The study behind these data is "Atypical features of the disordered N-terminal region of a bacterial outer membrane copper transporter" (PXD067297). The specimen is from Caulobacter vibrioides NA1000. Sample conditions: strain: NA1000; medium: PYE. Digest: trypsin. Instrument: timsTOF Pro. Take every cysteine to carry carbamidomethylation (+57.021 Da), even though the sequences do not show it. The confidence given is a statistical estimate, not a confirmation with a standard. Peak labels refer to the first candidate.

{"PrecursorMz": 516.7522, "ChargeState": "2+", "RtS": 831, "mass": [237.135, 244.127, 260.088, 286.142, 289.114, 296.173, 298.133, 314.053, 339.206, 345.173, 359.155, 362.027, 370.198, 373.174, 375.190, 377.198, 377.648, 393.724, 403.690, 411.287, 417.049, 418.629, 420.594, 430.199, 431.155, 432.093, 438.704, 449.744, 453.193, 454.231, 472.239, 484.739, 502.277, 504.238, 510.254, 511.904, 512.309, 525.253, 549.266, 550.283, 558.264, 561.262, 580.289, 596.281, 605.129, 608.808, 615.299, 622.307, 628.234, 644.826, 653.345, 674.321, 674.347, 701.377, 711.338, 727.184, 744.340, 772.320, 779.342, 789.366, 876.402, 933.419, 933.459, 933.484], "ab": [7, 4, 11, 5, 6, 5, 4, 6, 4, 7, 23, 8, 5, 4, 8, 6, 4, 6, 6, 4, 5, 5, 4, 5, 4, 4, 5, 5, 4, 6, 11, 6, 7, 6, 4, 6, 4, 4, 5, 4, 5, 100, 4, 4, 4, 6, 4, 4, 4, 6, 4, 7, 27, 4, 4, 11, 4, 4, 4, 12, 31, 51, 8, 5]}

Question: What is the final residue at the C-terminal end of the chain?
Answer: Arginine, written R.

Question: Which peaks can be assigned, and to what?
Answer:
mz,ion
504.24,y4
561.26,y5
674.35,y6
789.37,y7
876.40,y8
438.70,y8++
933.42,y9
244.13,b3
359.16,b4
472.24,b5
430.20,y8-NH3++
454.23,b5-H2O
711.34,b8-H2O
260.09,GSD internal

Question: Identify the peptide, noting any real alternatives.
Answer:
1. VGSDIGEAER	0.99

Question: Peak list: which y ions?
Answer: y4, y5, y6, y7, y8 and y9.

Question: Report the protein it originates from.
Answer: 3-carboxy-cis,cis-muconate cycloisomerase (CCNA_02493, A0A0H3CC92), residues 360 to 369.